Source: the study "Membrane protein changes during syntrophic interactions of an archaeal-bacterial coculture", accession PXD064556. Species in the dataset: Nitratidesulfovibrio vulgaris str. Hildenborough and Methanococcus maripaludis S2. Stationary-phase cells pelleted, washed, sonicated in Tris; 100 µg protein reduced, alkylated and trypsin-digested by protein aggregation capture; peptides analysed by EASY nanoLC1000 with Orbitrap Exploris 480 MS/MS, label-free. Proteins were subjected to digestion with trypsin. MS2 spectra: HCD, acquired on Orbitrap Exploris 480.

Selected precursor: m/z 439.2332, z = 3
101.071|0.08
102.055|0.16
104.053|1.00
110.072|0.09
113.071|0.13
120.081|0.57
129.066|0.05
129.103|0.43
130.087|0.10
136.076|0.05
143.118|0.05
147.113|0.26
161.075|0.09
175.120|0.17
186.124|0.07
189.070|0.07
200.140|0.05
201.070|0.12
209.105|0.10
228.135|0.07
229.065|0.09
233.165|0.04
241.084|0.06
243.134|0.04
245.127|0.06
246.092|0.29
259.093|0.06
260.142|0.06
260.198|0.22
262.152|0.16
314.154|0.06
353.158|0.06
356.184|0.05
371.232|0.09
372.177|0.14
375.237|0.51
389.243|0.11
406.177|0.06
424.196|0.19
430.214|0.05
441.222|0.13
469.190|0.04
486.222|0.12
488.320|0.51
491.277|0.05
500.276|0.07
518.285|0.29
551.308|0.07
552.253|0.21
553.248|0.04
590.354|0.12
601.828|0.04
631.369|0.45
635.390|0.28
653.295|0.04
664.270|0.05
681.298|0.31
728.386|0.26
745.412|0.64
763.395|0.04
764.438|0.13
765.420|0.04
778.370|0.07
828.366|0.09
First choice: AHGSAQEFLISR
Match confidence: 0.99
Modifications: none; Chemical formula: C57H90N18O18; Theoretical neutral mass: 1314.6680 Da; Precursor error: +7.4 ppm; Backbone bonds with an ion: 9 of 11; Protein match: Ribonuclease R (rnr, Q728Y5); Organism: Nitratidesulfovibrio vulgaris
Interpreted peaks: 175.120: y1, 262.152: y2, 375.237: y3, 488.320: y4, 635.390: y5, 764.438: y6, 209.105: b2, 353.158: b4, 424.196: b5, 552.253: b6, 681.298: b7, 828.366: b8, 245.127: y2-NH3, 664.270: b7-NH3, 101.071: immonium Q, 102.055: immonium E, 110.072: immonium H, 120.081: immonium F
Probable co-eluting peptide: MNIEEIK/2 at m/z 438.73, with 147.113: y1, 246.092: b2, 260.198: y2, 389.243: y3, 518.285: y4, 631.369: y5, 745.412: y6